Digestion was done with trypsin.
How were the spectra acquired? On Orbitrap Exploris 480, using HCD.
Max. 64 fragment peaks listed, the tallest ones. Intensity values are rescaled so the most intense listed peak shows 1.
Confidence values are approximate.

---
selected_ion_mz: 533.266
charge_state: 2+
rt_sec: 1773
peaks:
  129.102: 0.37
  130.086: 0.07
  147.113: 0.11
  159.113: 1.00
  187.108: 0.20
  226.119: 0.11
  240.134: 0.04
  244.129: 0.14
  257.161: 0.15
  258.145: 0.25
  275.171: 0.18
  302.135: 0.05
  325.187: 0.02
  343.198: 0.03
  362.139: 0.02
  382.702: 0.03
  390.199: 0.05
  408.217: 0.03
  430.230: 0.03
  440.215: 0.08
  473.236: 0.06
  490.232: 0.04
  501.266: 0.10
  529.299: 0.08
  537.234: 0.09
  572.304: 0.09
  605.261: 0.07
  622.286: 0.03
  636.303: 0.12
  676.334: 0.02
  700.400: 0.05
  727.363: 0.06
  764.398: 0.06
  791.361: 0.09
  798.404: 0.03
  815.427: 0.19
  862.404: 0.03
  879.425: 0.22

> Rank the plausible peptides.
1. SVDKVM(+15.99)DQK: 99%

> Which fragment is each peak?
y1 = 147.113, y2 = 275.171, y3 = 390.199, y4 = 537.234, y5 = 636.303, y6 = 764.398, y6²⁺ = 382.702, y7 = 879.425, y7²⁺ = 440.215, b2 = 187.108, b3 = 302.135, b4 = 430.230, b5 = 529.299, b6 = 676.334, b7 = 791.361, y1-H2O = 129.102, y1-NH3 = 130.086, y2-H2O = 257.161, y2-NH3 = 258.145, y4-CH4SO = 473.236, y5-CH4SO = 572.304, y6-CH4SO = 700.400, y7-CH4SO = 815.427, y7-NH3 = 862.404, y7-CH4SO²⁺ = 408.217, b7-CH4SO = 727.363, a2 = 159.113, precursor-CH4SO²⁺ = 501.266, internal DK = 244.129, internal VDK = 343.198, internal VM(+15.99)D = 362.139, internal DKVM(+15.99) = 490.232

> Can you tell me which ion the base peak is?
The ion at m/z 159.113 is a2, corresponding to the first 2 residues (SV), charge 1+, minus CO.

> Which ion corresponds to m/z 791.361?
The signal at m/z 791.361 is annotated b7: the first 7 residues (SVDKVMD), charge 1+.